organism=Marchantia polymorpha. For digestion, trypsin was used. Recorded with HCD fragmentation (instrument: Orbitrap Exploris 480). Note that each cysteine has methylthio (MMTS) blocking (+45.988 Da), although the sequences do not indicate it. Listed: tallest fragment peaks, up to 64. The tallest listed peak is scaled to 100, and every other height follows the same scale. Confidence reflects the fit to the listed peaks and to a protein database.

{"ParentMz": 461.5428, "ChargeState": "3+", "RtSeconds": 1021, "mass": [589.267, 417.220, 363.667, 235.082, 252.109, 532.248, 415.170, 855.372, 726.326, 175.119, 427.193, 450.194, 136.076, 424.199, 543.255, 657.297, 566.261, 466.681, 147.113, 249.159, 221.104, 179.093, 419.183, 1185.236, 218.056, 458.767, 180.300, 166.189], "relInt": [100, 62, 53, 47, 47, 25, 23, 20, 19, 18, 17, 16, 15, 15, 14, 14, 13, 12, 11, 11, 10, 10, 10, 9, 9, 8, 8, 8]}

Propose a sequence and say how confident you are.
NHYIEHGDAGNR
Confidence: 99%
Could also be: -

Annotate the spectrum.
Imm-Y 136.08
y1 175.12
b2-17 235.08
b2 252.11
y7^2 363.67
b3 415.17
y4 417.22
y8-18^2 419.18
y5 532.25
int(HYIE) 543.26
y10^2 566.26
y6 589.27
b5 657.30
y7 726.33
y8 855.37

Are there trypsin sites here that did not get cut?
Zero missed sites.

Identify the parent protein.
Ribosomal protein L30 ferredoxin-like fold domain-containing protein (AXG93_4492s1460, A0A176W789), residues 222 to 233.

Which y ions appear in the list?
y1, y4, y5, y6, y7, y8 and y10.

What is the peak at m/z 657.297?
That's b5 at m/z 657.297, in other words the first 5 residues (NHYIE), charge 1+.